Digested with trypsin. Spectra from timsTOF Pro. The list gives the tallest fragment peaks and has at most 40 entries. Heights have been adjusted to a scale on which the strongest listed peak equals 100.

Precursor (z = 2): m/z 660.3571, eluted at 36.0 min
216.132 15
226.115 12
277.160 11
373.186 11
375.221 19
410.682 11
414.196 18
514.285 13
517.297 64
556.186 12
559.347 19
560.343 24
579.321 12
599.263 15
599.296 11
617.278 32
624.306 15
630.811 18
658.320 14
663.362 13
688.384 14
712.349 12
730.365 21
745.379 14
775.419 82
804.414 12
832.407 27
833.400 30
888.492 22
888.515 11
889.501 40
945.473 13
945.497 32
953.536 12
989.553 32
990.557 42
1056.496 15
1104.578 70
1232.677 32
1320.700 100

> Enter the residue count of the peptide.
Length: 12 residues.

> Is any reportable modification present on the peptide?
Nope.

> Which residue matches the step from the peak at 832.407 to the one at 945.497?
The interval measures 113.090 and matches leucine or isoleucine (L/I), residue mass 113.084.

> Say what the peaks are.
y3+ 375.221, y5+ 559.347, y6+ 688.384, y7+ 775.419, y8+ 888.492, y9+ 989.553, y10+ 1104.578, y11+ 1232.677, b2+ 216.132, b8+ 832.407, b9+ 945.497, b4-H2O+ 414.196, a8+ 804.414

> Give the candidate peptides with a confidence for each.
{"SKDTLSEAILDK": 0.99}

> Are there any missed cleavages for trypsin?
1, namely after K2.

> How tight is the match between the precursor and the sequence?
Referenced to the computed m/z of 660.3563, the error is +1.2 ppm.